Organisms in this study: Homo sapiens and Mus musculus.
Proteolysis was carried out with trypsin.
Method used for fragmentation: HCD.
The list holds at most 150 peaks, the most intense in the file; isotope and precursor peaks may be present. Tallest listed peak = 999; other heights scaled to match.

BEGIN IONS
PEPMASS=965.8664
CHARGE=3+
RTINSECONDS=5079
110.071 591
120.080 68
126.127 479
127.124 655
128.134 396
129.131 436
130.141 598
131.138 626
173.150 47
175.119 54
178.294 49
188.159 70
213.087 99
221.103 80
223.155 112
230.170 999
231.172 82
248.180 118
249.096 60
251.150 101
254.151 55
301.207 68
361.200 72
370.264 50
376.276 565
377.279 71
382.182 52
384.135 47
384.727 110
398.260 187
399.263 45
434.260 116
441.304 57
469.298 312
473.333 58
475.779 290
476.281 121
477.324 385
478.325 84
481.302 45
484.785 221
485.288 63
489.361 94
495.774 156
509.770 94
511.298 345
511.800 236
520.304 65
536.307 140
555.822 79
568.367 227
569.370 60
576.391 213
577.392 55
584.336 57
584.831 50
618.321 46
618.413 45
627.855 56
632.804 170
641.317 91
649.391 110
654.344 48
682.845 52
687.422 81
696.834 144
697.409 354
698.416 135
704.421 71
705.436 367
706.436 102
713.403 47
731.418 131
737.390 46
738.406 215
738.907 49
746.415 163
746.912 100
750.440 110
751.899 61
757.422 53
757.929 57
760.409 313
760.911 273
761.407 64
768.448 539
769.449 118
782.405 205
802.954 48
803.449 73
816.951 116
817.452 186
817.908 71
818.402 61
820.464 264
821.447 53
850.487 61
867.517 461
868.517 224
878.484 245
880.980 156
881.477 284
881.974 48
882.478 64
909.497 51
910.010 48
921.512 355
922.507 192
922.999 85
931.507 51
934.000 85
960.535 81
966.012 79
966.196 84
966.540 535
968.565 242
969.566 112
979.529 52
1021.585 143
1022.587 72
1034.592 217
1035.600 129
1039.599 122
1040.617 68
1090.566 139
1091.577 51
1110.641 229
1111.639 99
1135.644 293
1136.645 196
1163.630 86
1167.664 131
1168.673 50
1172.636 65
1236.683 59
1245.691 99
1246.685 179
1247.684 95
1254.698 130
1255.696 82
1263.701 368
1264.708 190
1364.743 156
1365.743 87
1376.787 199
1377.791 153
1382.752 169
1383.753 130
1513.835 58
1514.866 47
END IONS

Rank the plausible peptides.
[TMT6plex]-PAAVEAVTAAGSQHIQTLTDEVTK[TMT6plex]
Estimated confidence: 99%
Could also be: none

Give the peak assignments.
y1 376.276
y2 477.324
y3 576.391
y4 705.436
y5 820.464
y6 921.512
y7 1034.592
y8 1135.644
y9 1263.701
y10 1376.787
y11 1513.835
y11(2+) 757.422
b2 398.260
b3 469.298
b4 568.367
b5 697.409
b6 768.448
b7 867.517
b8 968.565
b9 1039.599
b10 1110.641
b11 1167.664
b12 1254.698
b13 1382.752
b14(2+) 760.409
b15(2+) 816.951
b16(2+) 880.980
b17(2+) 931.507
y4-H2O 687.422
y9-H2O 1245.691
y9-NH3 1246.685
b6-H2O 750.440
b9-H2O 1021.585
b12-H2O 1236.683
b13-H2O 1364.743
b14-NH3(2+) 751.899
b18-NH3(2+) 979.529
a2 370.264
a3 441.304
internal HI-CO 223.155
internal HI 251.150
imm. H 110.071
intact tag 230.170
reporter ion 126.127
reporter ion 127.124
reporter ion 128.134
reporter ion 129.131
reporter ion 130.141
reporter ion 131.138
intact tag isotope 231.172
y1 isotope 377.279
b2 isotope 399.263
y2 isotope 478.325
b4 isotope 569.370
y3 isotope 577.392
b5 isotope 698.416
y4 isotope 706.436
y11(2+) isotope 757.929
b14(2+) isotope 760.911
b14(2+) 2nd isotope 761.407
b6 isotope 769.449
b15(2+) isotope 817.452
b7 isotope 868.517
b16(2+) isotope 881.477
b16(2+) 2nd isotope 881.974
b16(2+) 3rd isotope 882.478
b8 isotope 969.566
b9-H2O isotope 1022.587
y7 isotope 1035.600
b10 isotope 1111.639
y8 isotope 1136.645
b11 isotope 1168.673
y9-NH3 isotope 1247.684
b12 isotope 1255.696
y9 isotope 1264.708
b13-H2O isotope 1365.743
y10 isotope 1377.791
b13 isotope 1383.753

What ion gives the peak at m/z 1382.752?
m/z 1382.752 corresponds to b13, i.e. the first 13 residues (PAAVEAVTAAGSQ), charge 1+.

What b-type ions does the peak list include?
b2, b3, b4, b5, b6, b7, b8, b9, b10, b11, b12, b13, b14, b15, b16 and b17.

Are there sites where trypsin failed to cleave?
There are none.

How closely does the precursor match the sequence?
Calculation gives m/z 965.8658, hence an error of +0.6 ppm.